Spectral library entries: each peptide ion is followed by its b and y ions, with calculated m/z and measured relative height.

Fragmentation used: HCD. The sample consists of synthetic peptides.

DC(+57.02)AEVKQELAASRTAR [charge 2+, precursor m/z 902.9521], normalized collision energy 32
175.119		15 "y1+"
246.156		2 "y2+"
276.065		10 "b2+"
347.102		9 "b3+"
347.204		5 "y3+"
476.145		23 "b4+"
575.213		4 "b5+"
615.849		6 "y11++"
661.374		3 "y6+"
665.383		20 "y12++"
729.905		6 "y13++"
765.423		7 "y14++"
831.367		2 "b7+"
845.439		100 "y15++"
960.409		3 "b8+"
974.538		5 "y9+"
1102.596		5 "y10+"
1230.691		3 "y11+"

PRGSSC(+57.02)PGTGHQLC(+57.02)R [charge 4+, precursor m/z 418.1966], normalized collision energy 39
175.119		99 "y1+"
254.161		25 "b2+"
311.183		4 "b3+"
323.142		5 "b6++"
335.150		28 "y2+"
357.179		42 "y5++"
385.690		20 "y6++"
398.215		27 "b4+"
436.214		5 "y7++"
448.234		65 "y3+"
464.725		29 "y8++"
485.247		67 "b5+"
513.251		24 "y9++"
576.292		100 "y4+"
713.351		26 "y5+"
770.373		42 "y6+"
871.420		20 "y7+"
928.442		33 "y8+"

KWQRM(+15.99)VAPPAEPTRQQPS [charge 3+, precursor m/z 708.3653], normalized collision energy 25
203.103		19 "y2+"
407.214		10 "y7++"
458.745		43 "b7++"
507.271		29 "b8++"
555.797		10 "b9++"
591.316		10 "b10++"
604.307		100 "y11++"
655.837		24 "b11++"
813.421		24 "y7+"
916.482		33 "b7+"
942.464		5 "y8+"
960.997		14 "b16++"
997.997		10 "y17++"
1110.554		14 "y10+"
1207.607		14 "y11+"

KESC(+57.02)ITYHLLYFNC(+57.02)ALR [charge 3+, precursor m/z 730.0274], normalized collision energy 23
175.119		9 "y1+"
288.203		4 "y2+"
472.226		3 "y7++"
510.234		76 "b8++"
566.776		100 "b9++"
618.292		4 "b5+"
623.318		90 "b10++"
633.314		13 "y5+"
653.840		12 "y10++"
704.850		35 "b11++"
778.384		15 "b12++"
780.382		44 "y6+"
785.895		3 "y12++"
835.406		4 "b13++"
882.403		16 "b7+"
922.453		2 "y14++"
943.445		81 "y7+"
950.940		4 "b15++"
965.969		30 "y15++"
1007.482		7 "b16++"
1019.461		9 "b8+"
1030.490		38 "y16++"
1056.530		54 "y8+"
1169.614		22 "y9+"

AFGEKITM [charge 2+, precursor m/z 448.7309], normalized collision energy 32
150.058		77 "y1+"
219.113		44 "b2+"
251.106		40 "y2+"
276.134		13 "b3+"
405.177		11 "b4+"
492.285		27 "y4+"
621.328		11 "y5+"
646.356		19 "b6+"
678.349		100 "y6+"
747.404		12 "b7+"
825.417		9 "y7+"

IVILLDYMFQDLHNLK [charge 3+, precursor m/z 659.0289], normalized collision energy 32
147.113		14 "y1+"
213.160		100 "b2+"
260.197		8 "y2+"
326.244		28 "b3+"
374.240		17 "y3+"
439.328		4 "b4+"
507.772		6 "y8++"
511.299		30 "y4+"
573.292		11 "y9++"
624.383		22 "y5+"
654.824		16 "y10++"
712.337		20 "y11++"
739.410		26 "y6+"
768.879		36 "y12++"
825.421		19 "y13++"
867.468		31 "y7+"
881.963		13 "y14++"
1014.537		67 "y8+"
1145.577		37 "y9+"
1308.641		26 "y10+"
1423.667		32 "y11+"
1536.752		18 "y12+"
1649.836		3 "y13+"

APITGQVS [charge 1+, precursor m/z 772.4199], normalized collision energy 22
169.097		1 "b2+"
282.181		2 "b3+"
333.177		2 "y3+"
383.229		15 "b4+"
440.250		6 "b5+"
491.246		22 "y5+"
568.309		44 "b6+"
604.330		2 "y6+"
667.377		100 "b7+"
701.383		5 "y7+"

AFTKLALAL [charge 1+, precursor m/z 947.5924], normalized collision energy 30
219.113		12 "b2+"
320.160		25 "b3+"
448.255		20 "b4+"
561.340		69 "b5+"
632.377		100 "b6+"
745.461		70 "b7+"
816.498		44 "b8+"

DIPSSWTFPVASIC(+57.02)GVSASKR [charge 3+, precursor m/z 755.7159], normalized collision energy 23
229.118		20 "b2+"
666.359		30 "y13++"
739.893		30 "y14++"
790.417		50 "y15++"
883.456		30 "y16++"
926.972		30 "y17++"
970.488		30 "y18++"
1019.015		100 "y19++"

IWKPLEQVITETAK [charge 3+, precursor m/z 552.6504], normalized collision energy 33
147.113		13 "y1+"
218.150		12 "y2+"
300.171		26 "b2+"
319.198		27 "y3+"
331.690		6 "y6++"
384.226		2 "b6++"
428.266		2 "b3+"
448.240		24 "y4+"
497.790		3 "b8++"
525.318		1 "b4+"
549.288		84 "y5+"
614.843		44 "y11++"
638.402		3 "b5+"
662.372		100 "y6+"
678.890		90 "y12++"
761.440		41 "y7+"
767.445		9 "b6+"
771.930		19 "y13++"
889.499		16 "y8+"
895.504		19 "b7+"
994.572		9 "b8+"
1018.542		13 "y9+"
1131.626		7 "y10+"
1228.678		68 "y11+"

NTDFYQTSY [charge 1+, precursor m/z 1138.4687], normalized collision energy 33
182.081		9 "y1+"
216.098		100 "b2+"
269.113		11 "y2+"
331.125		78 "b3+"
370.161		5 "y3+"
478.193		39 "b4+"
498.219		3 "y4+"
641.257		11 "b5+"
661.283		2 "y5+"
769.315		2 "b6+"
870.363		1 "b7+"

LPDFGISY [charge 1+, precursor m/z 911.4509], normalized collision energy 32
182.081		2 "y1+"
211.144		18 "b2+"
269.113		16 "y2+"
326.171		46 "b3+"
439.219		3 "y4+"
473.239		14 "b4+"
530.261		100 "b5+"
586.287		5 "y5+"
643.345		27 "b6+"
730.377		8 "b7+"
798.367		21 "y7+"

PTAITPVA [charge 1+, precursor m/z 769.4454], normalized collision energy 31
189.123		8 "y2+"
199.108		32 "b2+"
270.145		100 "b3+"
286.176		85 "y3+"
383.229		67 "b4+"
387.224		59 "y4+"
484.277		79 "b5+"
581.329		12 "b6+"
680.398		10 "b7+"